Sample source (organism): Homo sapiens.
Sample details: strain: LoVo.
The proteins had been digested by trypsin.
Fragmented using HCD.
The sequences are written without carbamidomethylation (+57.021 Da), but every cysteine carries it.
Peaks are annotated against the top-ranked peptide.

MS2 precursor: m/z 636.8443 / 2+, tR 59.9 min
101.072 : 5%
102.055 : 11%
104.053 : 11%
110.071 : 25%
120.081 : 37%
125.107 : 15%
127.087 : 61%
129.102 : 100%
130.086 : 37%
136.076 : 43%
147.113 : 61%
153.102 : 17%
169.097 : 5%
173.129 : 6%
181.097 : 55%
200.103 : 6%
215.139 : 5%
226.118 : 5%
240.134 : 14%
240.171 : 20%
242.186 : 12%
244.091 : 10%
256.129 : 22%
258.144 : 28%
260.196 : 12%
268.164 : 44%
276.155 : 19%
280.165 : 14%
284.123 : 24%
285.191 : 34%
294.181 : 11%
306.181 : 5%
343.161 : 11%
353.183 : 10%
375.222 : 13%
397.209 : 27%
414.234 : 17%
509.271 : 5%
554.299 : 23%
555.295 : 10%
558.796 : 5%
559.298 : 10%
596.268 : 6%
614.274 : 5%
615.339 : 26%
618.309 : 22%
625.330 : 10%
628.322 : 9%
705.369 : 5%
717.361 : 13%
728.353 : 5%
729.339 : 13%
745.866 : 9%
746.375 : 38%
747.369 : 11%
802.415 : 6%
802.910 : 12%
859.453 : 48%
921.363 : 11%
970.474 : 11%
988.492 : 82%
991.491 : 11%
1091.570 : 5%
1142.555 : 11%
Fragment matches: 147.113 = y1 +K, 276.155 = y2 +E, 375.222 = y3 +V, 618.309 = y5 +NE, 859.453 = y7 +LQ, 988.492 = y8 +E, 558.796 = y9^2 +K, 285.191 = b2 +[Carbamyl]-LK, 414.234 = b3 +E, 130.086 = y1-NH3, 258.144 = y2-H2O, 728.353 = y6-H2O, 729.339 = y6-NH3, 970.474 = y8-H2O, 268.164 = b2-NH3, 397.209 = b3-NH3, 129.102 = a1, 244.091 = int. NE, 343.161 = int. NEV, 101.072 = imm Q, 102.055 = imm E
Putative peptide: [Carbamyl]-LKELQNEVEK
Chance of being right: 0.99
Molecular formula: C54H93N15O20
Matched intensity: 47%
Species: Homo sapiens
Residues the ladder does not order: L4-Q5, N6-E7